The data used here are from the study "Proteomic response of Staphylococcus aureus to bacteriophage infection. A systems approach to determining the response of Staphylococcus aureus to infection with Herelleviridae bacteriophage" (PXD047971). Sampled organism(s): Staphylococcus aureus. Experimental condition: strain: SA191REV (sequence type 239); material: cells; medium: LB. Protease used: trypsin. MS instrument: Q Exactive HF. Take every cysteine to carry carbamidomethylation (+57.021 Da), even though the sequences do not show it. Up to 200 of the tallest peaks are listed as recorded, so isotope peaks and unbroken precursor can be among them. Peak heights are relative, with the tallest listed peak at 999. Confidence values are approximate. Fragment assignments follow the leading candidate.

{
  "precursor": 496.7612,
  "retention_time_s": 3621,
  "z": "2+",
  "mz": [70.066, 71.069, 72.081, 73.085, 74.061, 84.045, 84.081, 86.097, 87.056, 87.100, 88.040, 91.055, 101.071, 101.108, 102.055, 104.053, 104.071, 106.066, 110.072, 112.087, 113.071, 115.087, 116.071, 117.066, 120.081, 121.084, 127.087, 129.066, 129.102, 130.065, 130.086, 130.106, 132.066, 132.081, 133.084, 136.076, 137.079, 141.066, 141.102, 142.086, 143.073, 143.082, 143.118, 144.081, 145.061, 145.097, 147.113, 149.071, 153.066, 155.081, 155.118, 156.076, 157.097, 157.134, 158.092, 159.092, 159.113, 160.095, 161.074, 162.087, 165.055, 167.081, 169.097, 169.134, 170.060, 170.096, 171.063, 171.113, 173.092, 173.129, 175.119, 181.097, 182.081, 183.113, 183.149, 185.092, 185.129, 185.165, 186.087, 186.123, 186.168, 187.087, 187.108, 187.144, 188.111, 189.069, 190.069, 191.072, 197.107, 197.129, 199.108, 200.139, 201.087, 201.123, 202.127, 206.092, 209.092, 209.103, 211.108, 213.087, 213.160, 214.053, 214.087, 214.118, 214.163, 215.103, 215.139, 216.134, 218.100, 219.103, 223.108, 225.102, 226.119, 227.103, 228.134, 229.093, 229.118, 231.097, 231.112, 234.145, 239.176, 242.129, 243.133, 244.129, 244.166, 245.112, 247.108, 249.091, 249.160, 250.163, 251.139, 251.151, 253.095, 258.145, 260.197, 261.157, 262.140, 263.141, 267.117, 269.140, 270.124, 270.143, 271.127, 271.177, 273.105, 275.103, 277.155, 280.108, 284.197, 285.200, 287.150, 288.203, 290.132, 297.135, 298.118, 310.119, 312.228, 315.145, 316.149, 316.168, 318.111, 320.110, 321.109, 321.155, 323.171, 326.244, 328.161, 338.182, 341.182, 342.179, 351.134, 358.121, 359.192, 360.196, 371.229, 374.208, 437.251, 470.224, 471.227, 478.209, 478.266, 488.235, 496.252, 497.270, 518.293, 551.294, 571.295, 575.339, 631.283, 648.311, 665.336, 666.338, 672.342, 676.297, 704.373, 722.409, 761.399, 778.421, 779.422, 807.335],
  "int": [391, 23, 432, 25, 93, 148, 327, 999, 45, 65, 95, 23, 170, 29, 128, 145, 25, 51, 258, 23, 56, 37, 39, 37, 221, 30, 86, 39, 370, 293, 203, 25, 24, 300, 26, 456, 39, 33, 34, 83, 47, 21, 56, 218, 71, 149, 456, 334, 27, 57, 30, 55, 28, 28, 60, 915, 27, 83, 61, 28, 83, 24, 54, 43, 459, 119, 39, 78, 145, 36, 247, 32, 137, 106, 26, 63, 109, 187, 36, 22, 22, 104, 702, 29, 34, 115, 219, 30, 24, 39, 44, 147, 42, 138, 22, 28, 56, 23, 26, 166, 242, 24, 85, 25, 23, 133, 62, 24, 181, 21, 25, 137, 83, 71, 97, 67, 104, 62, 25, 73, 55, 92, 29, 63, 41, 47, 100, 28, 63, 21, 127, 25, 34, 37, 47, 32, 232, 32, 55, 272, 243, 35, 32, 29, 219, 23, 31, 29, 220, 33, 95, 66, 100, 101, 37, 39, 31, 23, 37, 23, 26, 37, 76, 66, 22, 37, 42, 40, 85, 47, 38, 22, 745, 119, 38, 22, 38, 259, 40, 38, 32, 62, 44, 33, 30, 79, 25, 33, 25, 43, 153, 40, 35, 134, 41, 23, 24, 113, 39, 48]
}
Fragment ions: 86.097 immonium L/I | 187.108 a_2+ | 136.076 immonium Y | 72.081 immonium V | 175.119 y_1+ | 665.336 y_5+ | 215.103 b_2+ | 778.421 y_6+ | 88.040 a_1+ | 551.294 y_4+ | 321.155 y_2-NH3+ | 87.100 immonium L/I 13C | 158.092 y_1-NH3+ | 342.179 internal-LNN | 87.056 immonium N | 648.311 y_5-NH3+ | 328.161 internal-NNV | 666.338 y_5+ 13C | 338.182 y_2+ | 779.422 y_6+ 13C | 137.079 immonium Y 13C | 437.251 y_3+ | 188.111 a_2+ 13C | 73.085 immonium V 13C | 761.399 y_6-NH3+ | 112.087 immonium R-NH3
Best candidate: DVLNNVYR - secure
Chemical formula: C43H69N13O14 | Calculated monoisotopic mass: 991.5087 Da | Explained intensity: 20% | Protein: UPF0297 protein SAV1617 (SAV1617, P60358)
Looks chimeric with: WMGMEPDK, charge 2, m/z 497.21; its peaks: 147.113 y_1+ | 262.140 y_2+ | 359.192 y_3+ | 488.235 y_4+ | 676.297 y_6+ | 807.335 y_7+